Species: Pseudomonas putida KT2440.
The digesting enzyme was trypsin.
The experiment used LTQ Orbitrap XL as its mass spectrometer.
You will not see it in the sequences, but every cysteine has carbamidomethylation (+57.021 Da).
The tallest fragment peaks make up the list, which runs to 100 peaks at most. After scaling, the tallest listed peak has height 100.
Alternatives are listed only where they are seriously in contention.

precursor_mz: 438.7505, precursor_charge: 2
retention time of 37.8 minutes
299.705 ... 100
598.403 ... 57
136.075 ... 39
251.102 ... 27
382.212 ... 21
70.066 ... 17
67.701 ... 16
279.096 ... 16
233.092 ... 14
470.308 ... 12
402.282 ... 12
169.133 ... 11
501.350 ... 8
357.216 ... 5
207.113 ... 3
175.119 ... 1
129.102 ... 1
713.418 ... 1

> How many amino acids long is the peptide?
7 amino acid residues.

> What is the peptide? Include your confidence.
{"YDPVVRK": "99%"}

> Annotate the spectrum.
299.705: y5++, 598.403: y5+, 136.075: imm(Y), 251.102: a2+, 70.066: imm(P), 279.096: b2+, 402.282: y3+, 501.350: y4+, 357.216: y6++, 129.102: y1-H2O+